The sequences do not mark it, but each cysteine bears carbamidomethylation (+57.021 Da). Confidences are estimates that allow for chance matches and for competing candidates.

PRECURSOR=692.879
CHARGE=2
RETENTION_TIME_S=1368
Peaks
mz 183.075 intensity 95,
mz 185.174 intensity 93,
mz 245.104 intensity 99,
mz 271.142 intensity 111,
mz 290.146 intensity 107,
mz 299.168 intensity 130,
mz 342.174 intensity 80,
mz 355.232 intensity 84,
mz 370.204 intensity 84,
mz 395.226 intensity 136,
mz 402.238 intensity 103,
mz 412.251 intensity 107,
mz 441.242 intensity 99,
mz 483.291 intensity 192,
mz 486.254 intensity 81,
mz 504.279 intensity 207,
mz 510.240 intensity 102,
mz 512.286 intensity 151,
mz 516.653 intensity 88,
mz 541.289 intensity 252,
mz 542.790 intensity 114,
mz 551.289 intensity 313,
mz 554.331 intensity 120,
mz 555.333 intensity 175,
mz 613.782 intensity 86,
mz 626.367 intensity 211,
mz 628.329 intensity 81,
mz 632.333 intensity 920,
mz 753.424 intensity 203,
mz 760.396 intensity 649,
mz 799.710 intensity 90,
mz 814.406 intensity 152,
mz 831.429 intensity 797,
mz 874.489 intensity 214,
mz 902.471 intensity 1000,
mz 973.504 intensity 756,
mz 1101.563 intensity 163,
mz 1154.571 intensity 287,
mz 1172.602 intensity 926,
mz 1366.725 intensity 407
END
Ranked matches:
1) IVAQAAAQGATLDR, very strong, 99%
Formula: C58H101N19O20
Calculated mass: 1383.7470 Da
Backbone bonds with an ion: 9 of 13
Protein: Threo-3-hydroxyaspartate ammonia-lyase (CCNA_03203, A0A0H3CCI7)
Location: 163-176
Species: Caulobacter vibrioides
Specificity: one end was not made by the enzyme
Residues whose order the peaks leave open: I1-V2, G9-A10, T11-L12, D13-R14
Ion assignments:
902.47 y9
1172.60 y12
632.33 y6
831.43 y8
973.50 y10
760.40 y7
551.29 y11^2
1154.57 y12-H2O
504.28 y4
753.42 b8
483.29 b5
1101.56 y11
814.41 y8-NH3
395.23 b4-NH3
554.33 b6
271.14 int(AQA)
290.15 y2
412.25 b4
342.17 int(AQAA)

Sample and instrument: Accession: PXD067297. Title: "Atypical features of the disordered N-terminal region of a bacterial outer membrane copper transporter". The analysed material came from Caulobacter vibrioides NA1000. Conditions of this sample: strain: NA1000; medium: PYE. Digestion was done with trypsin. Tandem mass spectra were obtained on timsTOF Pro.